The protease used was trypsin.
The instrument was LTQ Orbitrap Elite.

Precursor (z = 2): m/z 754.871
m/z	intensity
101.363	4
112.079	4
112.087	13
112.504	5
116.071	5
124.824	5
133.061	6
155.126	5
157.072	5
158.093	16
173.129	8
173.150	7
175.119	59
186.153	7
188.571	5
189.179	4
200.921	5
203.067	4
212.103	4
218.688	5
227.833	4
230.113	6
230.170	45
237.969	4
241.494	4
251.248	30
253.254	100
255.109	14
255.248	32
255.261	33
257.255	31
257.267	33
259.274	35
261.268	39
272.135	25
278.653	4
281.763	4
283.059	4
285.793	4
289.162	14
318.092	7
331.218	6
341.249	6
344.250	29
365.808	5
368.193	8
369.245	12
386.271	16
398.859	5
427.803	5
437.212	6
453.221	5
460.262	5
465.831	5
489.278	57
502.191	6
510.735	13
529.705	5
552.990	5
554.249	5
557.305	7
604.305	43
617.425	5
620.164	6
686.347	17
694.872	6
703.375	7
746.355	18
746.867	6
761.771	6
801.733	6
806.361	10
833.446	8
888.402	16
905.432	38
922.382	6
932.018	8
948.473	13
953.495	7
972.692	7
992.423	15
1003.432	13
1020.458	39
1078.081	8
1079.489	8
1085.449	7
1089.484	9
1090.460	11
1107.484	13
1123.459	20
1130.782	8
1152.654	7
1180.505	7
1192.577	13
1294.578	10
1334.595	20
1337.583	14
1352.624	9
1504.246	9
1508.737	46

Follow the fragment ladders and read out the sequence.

The 2+ precursor at m/z 754.871 corresponds to a neutral mass of 1507.727 Da.

y ions, from the C-terminus, starting at water plus a proton (19.018):
y1 175.119: +156.101 = R
y2 289.162: +114.043 = N
y4 489.278: +200.116 = a gap that fits L/I + S, or T + V (order open)
y5 604.305: +115.027 = D
y7 806.361: +202.056 = a gap that fits D + S (order open)
y ion 992.423: +186.062 = a gap that fits W, or A + D, or E + G (order open)
y ion 1123.459: +131.036 = M
From the last y ion to the intact peptide (MH+): 385.28 = R with the terminal +229.16

For the b series, read from the N-terminus and start from a proton (1.007):
b1 386.271: +385.264 = R with the terminal +229.16
b ion 703.375: +317.104 = a gap that fits M + W (order open)
b ion 905.432: +202.057 = a gap that fits D + S (order open)
b ion 1020.458: +115.026 = D
b ion 1107.484: +87.026 = S
Delta (MH+ - H2O - last b): 383.24 = a gap that this step does not resolve

Between the cleavages of b 1107.484 and y 289.162, by the precursor mass: 113.10 = L/I

Partial sequence: [TMT6plex]-RM[186.062 Da][202.057 Da]DSLNR. Read L as L or I.

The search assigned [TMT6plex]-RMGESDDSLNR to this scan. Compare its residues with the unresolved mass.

186.062 Da is GE, whose residues add up to 186.064.
202.057 Da is SD, whose residues add up to 202.059.
Peptide mass: 1507.725 Da (calculated).

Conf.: 0.99
Fragment ions: 112.087 -> Imm-R-17, 158.093 -> y(1)-17, 175.119 -> y(1), 230.170 -> cleaved tag, 272.135 -> y(2)-17, 289.162 -> y(2), 318.092 -> int. SDD, 386.271 -> b(1), 453.221 -> b(6)(2+), 489.278 -> y(4), 510.735 -> b(7)(2+), 554.249 -> b(8)(2+), 557.305 -> b(3)-17, 604.305 -> y(5), 686.347 -> b(4)-17, 703.375 -> b(4), 746.355 -> precursor-17(2+), 806.361 -> y(7), 888.402 -> b(6)-17, 905.432 -> b(6), 992.423 -> y(9), 1003.432 -> b(7)-17, 1020.458 -> b(7), 1089.484 -> b(8)-18, 1090.460 -> b(8)-17, 1107.484 -> b(8), 1123.459 -> y(10), 1508.737 -> precursor